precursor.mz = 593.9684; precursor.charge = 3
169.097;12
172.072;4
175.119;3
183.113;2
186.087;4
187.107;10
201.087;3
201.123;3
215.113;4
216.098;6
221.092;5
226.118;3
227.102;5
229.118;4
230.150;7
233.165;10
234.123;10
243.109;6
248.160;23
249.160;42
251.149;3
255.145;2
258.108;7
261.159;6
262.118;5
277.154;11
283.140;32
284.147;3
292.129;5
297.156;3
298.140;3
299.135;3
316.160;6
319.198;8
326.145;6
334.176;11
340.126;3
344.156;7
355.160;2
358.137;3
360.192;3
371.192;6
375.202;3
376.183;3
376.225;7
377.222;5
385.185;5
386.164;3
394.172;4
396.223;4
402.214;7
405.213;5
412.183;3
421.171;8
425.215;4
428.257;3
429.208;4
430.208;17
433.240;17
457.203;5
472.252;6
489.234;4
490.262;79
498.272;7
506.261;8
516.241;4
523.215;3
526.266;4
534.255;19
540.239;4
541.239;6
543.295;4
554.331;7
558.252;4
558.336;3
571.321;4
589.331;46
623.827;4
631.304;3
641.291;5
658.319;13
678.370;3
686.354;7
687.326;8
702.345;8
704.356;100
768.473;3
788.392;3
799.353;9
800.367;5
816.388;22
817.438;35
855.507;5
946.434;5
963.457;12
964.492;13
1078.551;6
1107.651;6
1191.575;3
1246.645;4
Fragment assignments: PA internal 169.097 | GGG internal 172.072 | AN internal 186.087 | AE internal 201.087 | LD-CO internal 201.123 | YG internal 221.092 | EP internal 227.102 | LD internal 229.118 | y2-H2O 230.150 | FL-CO internal 233.165 | NF-CO internal 234.123 | GGGA internal 243.109 | y2 248.160 | a2 249.160 | GAE internal 258.108 | FL internal 261.159 | NF internal 262.118 | b2 277.154 | PAN internal 283.140 | YGA internal 292.129 | AEP internal 298.140 | y3 319.198 | b3 334.176 | GAEP internal 355.160 | NFL internal 375.202 | b4 405.213 | EPAN internal 412.183 | YGAE internal 421.171 | PANF internal 430.208 | y5 433.240 | y6-H2O 472.252 | y6 490.262 | a5 506.261 | b5-H2O 516.241 | b5 534.255 | PANFL internal 543.295 | y7-H2O 571.321 | y7 589.331 | y13++ 623.827 | b6 631.304 | PANFLD internal 658.319 | y8-NH3 687.326 | b7 702.345 | y8 704.356 | a8 788.392 | b8 816.388 | y9 817.438 | b9-NH3 946.434 | b9 963.457 | y11 1078.551 | b11 1191.575 | y13 1246.645
Peptide matches:
1. LYGAEPANFLDVGGGATK: 99%
Mods: none
Calculated monoisotopic mass: 1778.8839 Da
Precursor error: -0.3 ppm
Intensity explained: 75%
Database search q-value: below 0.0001
Organism: Ruegeria pomeroyi
Precursor neutral mass: 1778.883 Da
Residues the ladder does not order: L1-Y2, T17-K18

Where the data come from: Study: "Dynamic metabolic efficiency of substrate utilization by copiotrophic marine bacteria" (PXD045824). The study covers Alteromonas macleodii and Ruegeria pomeroyi DSS-3. Two copiotrophic marine bacteria, Ruegeria pomeroyi DSS-3 and Alteromonas macleodii MIT1002, were grown in batch culture on glucose, acetate, or both at equal carbon equivalents. Growth, uptake, respiration and gene and protein expression were followed through the growth cycle to understand determinants of bacterial growth and carbon use efficiency. Proteomes of biological triplicates were measured by label-free LC-MS/MS. Conditions of this sample: strain: DSS-3; material: cells; medium: acetate. Proteins were cut into peptides with trypsin. MS used: Orbitrap Fusion.